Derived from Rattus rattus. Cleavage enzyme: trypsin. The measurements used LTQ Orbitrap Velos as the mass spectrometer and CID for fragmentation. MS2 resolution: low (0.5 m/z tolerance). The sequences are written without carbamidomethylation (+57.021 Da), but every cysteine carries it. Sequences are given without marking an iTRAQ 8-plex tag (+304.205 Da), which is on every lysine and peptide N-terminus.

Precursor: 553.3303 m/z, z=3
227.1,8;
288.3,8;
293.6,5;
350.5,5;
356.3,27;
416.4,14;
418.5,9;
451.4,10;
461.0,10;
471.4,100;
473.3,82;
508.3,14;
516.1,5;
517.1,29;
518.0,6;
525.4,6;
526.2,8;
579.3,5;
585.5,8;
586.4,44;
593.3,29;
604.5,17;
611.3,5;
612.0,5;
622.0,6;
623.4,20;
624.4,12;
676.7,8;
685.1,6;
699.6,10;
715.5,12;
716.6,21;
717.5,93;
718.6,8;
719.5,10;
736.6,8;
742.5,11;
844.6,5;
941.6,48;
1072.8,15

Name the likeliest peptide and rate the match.
LVSLPEEIGQLR, probability 99%

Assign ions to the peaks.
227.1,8 [?];
288.3,8 [y2+];
293.6,5 [?];
350.5,5 [?];
356.3,27 [?];
416.4,14 [y3+];
418.5,9 [b1+];
451.4,10 [?];
461.0,10 [?];
471.4,100 [y8++];
473.3,82 [y4+];
508.3,14 [?];
516.1,5 [?];
517.1,29 [?];
518.0,6 [?];
525.4,6 [?];
526.2,8 [?];
579.3,5 [?];
585.5,8 [?];
586.4,44 [y5+];
593.3,29 [b8++];
604.5,17 [b3+];
611.3,5 [?];
612.0,5 [y11-H2O++];
622.0,6 [b9++];
623.4,20 [?];
624.4,12 [?];
676.7,8 [?];
685.1,6 [?];
699.6,10 [b4-H2O+];
715.5,12 [y6+];
716.6,21 [?];
717.5,93 [b4+];
718.6,8 [b4+ iso1];
719.5,10 [?];
736.6,8 [?];
742.5,11 [b11++];
844.6,5 [y7+];
941.6,48 [y8+];
1072.8,15 [b7+]

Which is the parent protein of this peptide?
Leucine rich repeats and calponin homology domain containing 3 (Lrch3, D3ZWD1, Rattus norvegicus), residues 158 to 169 (other genes whose proteins hold it: 1).

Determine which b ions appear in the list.
b1, b3, b4, b7, b8, b9 and b11.

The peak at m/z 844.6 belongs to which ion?
m/z 844.6 is assigned as y7+, that is, the last 7 residues (EEIGQLR), charge 1+.

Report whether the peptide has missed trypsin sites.
No, none.